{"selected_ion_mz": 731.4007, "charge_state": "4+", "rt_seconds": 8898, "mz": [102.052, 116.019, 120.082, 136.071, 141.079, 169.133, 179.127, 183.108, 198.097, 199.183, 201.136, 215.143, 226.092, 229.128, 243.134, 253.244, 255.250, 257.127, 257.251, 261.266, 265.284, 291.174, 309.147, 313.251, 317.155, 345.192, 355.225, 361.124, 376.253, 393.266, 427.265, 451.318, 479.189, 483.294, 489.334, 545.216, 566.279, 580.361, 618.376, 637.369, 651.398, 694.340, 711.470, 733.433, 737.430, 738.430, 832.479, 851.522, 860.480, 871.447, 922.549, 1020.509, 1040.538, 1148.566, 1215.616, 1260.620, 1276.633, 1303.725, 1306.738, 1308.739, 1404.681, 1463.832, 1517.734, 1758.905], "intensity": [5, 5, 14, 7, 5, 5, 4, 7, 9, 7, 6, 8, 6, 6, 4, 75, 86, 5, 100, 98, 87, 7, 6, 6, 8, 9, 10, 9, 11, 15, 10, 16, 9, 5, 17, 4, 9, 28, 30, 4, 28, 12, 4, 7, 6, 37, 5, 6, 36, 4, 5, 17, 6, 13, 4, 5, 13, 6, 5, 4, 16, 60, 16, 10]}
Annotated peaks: y1+ at 451.318; y2+ at 580.361; y3+ at 651.398; y4+ at 738.430; y6+ at 922.549; b1+ at 376.253; b2+ at 489.334; b3+ at 618.376; b5+ at 860.480; b6+ at 1020.509; b7+ at 1148.566; b8+ at 1276.633; b9+ at 1404.681; b12+ at 1758.905; a5+ at 832.479; int. QIQL at 483.294; int. QC(cam)QQ at 545.216
Hits:
* (tmtpro)-ALENQC(cam)QQQIQLIEALSAEK(tmtpro): 99%
Elemental formula: C113[13C]14H214N30[15N]4O41S; Theoretical neutral mass: 2921.5778 Da; Precursor error: -1.4 ppm; Matched intensity: 27%; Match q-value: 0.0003; Order taken from the database: N4-Q5, I10-L12, I13-E14, A15-L16

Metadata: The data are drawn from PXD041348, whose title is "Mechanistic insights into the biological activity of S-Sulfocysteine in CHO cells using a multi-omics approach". Sample from Cricetulus griseus. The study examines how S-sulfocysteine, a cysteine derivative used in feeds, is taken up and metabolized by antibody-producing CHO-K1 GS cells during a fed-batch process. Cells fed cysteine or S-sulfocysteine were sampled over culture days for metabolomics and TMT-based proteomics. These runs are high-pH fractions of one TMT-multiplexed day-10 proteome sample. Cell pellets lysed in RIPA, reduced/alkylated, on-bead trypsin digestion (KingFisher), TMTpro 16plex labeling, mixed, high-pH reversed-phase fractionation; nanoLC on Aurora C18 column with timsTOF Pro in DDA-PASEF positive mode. Conditions of this sample: run type: fraction series; strain: CHO-K1 GS; material: cells; extract: tryptic peptides, high pH reversed-phase fraction; fraction: fraction 3. The peptides come from proteins digested with trypsin. Data were collected on timsTOF Pro.